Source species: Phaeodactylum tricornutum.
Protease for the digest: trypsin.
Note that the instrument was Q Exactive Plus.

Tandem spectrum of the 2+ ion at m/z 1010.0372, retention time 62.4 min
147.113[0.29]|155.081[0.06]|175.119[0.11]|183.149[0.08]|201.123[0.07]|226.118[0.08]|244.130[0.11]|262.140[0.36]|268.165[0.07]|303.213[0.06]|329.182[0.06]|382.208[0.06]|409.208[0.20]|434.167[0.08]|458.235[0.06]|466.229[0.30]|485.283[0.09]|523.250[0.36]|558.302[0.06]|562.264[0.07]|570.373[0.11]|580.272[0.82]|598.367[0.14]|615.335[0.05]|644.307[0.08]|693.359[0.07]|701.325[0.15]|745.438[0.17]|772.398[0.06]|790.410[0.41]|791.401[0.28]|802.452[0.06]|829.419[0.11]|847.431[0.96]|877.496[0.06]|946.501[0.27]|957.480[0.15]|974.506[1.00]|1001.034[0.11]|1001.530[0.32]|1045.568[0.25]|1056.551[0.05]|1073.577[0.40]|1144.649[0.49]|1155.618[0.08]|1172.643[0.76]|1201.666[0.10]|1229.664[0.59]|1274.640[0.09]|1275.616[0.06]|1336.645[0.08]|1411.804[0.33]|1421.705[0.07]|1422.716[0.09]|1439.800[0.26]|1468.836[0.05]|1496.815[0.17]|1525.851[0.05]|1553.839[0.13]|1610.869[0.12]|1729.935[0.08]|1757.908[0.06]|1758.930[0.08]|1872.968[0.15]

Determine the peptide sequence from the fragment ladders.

The 2+ precursor at m/z 1010.0372 corresponds to a neutral mass of 2018.060 Da.

The y-ion series, read from the C-terminus, with a start of 19.018 (water plus a proton):
y1 147.113: +128.095 = K
y2 262.140: +115.027 = D
y3 409.208: +147.068 = F
y4 466.229: +57.021 = G
y5 523.250: +57.021 = G
y6 580.272: +57.022 = G
y7 693.359: +113.087 = L/I
y8 790.410: +97.051 = P
y9 847.431: +57.021 = G
y10 946.501: +99.070 = V
y11 1045.568: +99.067 = V
y 1274.640: +229.072 = a gap that may be D + N (this step gives no order)
y 1421.705: +147.065 = F
The whole peptide (MH+) lies 597.36 above the last y ion, matching residues left unassigned

Beginning at a proton (1.007), read the b ions from the N-terminus:
b 485.283: +484.276 = residues left unassigned
b 598.367: +113.084 = L/I
b 745.438: +147.071 = F
b 802.452: +57.014 = G
b 974.506: +172.054 = a gap that may be D + G (this step gives no order)
b 1073.577: +99.071 = V
b 1172.643: +99.066 = V
b 1229.664: +57.021 = G
b 1439.800: +210.136 = a gap that may be L/I + P (this step gives no order)
b 1496.815: +57.015 = G
b 1553.839: +57.024 = G
b 1610.869: +57.030 = G
b 1872.968: +262.099 = a gap that may be D + F, or M + M (this step gives no order)
Subtracting water and the last b ion from MH+: 128.09 = K

From these steps alone: <gap 484.276>LFG<gap 172.054>VVGPLGGGFDK. Leu and Ile weigh the same, so both are written L.

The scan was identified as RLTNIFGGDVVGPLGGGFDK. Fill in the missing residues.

484.276 = RLTN (calculated 484.276)
172.054 = GD (calculated 172.048)
Total: 2018.059 Da calculated, 2018.060 Da from the precursor.

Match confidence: very strong, 99%
Peak identities:
  147.113 y1
  155.081 internal GP
  244.130 y2-18
  262.140 y2
  268.165 internal GPL
  329.182 internal LTN
  382.208 internal PLGGG
  409.208 y3
  466.229 y4
  485.283 b4
  523.250 y5
  562.264 y6-18
  570.373 a5
  580.272 y6
  598.367 b5
  615.335 b12^2+
  693.359 y7
  745.438 b6
  772.398 y8-18
  790.410 y8
  802.452 b7
  829.419 y9-18
  847.431 y9
  946.501 y10
  957.480 b9-17
  974.506 b9
  1001.034 prec-18^2+
  1001.530 prec-17^2+
  1045.568 y11
  1056.551 b10-17
  1073.577 b10
  1144.649 a11
  1155.618 b11-17
  1172.643 b11
  1201.666 a12
  1229.664 b12
  1274.640 y14
  1411.804 a14
  1421.705 y15
  1422.716 y15 M+1
  1439.800 b14
  1468.836 a15
  1496.815 b15
  1525.851 a16
  1553.839 b16
  1610.869 b17
  1872.968 b19